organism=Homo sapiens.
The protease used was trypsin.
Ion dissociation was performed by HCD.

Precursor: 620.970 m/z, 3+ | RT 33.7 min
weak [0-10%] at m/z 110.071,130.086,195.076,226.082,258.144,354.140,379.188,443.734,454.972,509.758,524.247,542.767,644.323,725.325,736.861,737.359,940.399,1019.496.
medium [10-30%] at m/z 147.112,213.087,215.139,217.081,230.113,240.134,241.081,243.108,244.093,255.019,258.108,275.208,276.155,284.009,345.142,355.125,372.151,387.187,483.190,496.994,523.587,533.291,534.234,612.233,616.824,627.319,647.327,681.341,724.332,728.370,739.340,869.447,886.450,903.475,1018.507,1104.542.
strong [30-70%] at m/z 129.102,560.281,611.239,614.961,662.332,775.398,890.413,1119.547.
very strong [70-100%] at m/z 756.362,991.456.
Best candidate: QQ[Deamidated]NQEITDQLEEEKK
Estimated confidence: leaning, 80%
Other contenders: Q[Deamidated]QNQEITDQLEEEKK, doubtful, 10%
Species: Homo sapiens | Observed mass: 1859.888 Da
Identified fragments (best match): {"129.102": "y1-H2O", "130.086": "y1-NH3", "147.112": "y1", "215.139": "int IT", "217.081": "int TD", "230.113": "a2", "241.081": "b2-NH3", "243.108": "int NQ", "244.093": "int Q[Deamidated]N", "258.108": "b2", "258.144": "y4-H2O^2", "275.208": "y2", "345.142": "int TDQ", "354.140": "b3-H2O", "355.125": "b3-NH3", "372.151": "b3", "387.187": "int EEK", "443.734": "y7-NH3^2", "483.190": "b4-NH3", "509.758": "y8^2", "533.291": "y4", "560.281": "y9^2", "611.239": "b5-H2O", "612.233": "b5-NH3", "614.961": "prec-H2O^3", "616.824": "y10^2", "644.323": "y5-H2O", "662.332": "y5", "681.341": "y11^2", "724.332": "b6-H2O", "736.861": "y12-NH3^2", "737.359": "y12-NH3^2 isotope", "886.450": "y7-NH3", "903.475": "y7", "940.399": "b8-H2O", "1018.507": "y8", "1119.547": "y9"}